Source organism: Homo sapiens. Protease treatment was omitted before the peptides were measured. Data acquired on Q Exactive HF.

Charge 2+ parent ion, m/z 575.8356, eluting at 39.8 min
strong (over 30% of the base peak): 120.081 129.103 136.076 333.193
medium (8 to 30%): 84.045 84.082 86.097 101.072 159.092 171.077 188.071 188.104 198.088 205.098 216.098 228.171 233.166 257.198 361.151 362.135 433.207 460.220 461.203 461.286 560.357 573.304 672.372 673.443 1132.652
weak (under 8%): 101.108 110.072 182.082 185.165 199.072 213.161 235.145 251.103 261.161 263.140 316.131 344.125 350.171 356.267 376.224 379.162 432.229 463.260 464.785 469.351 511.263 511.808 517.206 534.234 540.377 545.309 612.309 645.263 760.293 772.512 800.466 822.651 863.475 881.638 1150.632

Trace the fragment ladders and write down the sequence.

With m/z 575.8356 and charge 2+, the precursor has a neutral mass of 1149.657 Da.

Reading from the C-terminal end, the y series starts at water plus a proton (19.018):
y1 205.098: +186.080 = W
y2 333.193: +128.095 = K
y3 461.286: +128.093 = K
y4 560.357: +99.071 = V
y5 673.443: +113.086 = L/I
y6 772.512: +99.069 = V
The last y ion falls 378.15 short of MH+, which corresponds to a gap, left open

Reading from the N-terminal end, the b series starts at a proton (1.007):
b2 216.098: +215.091 = a mass that would fit N + T, or Q + S
b3 379.162: +163.064 = Y

These steps get as far as [gap 215.091]YVLVKKW, leaving the gaps open. I and L are not distinguished.

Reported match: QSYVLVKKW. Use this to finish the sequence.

The gap of 215.091 is QS, calculated 215.091.
Total: 1149.655 Da calculated, 1149.657 Da from the precursor.

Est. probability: 0.99
Fragment ions:
  84.045 immonium Q-17
  84.082 immonium K-17
  86.097 immonium L/I
  101.072 a1
  101.108 immonium K
  136.076 immonium Y
  159.092 immonium W
  185.165 int(VL-28)
  188.104 a2
  198.088 b2-18
  199.072 b2-17
  205.098 y1
  213.161 int(VL)
  216.098 b2
  228.171 int(VK)
  235.145 int(YV-28)
  251.103 int(SY)
  257.198 int(KK)
  263.140 int(YV)
  333.193 y2
  350.171 int(SYV)
  356.267 int(VKK)
  361.151 b3-18
  362.135 b3-17
  376.224 int(YVL)
  379.162 b3
  460.220 b4-18
  461.203 b4-17
  461.286 y3
  463.260 int(SYVL)
  464.785 b8-18^2
  469.351 int(LVKK)
  511.808 y8^2
  560.357 y4
  573.304 b5-18
  672.372 b6-18
  673.443 y5
  772.512 y6
  800.466 b7-18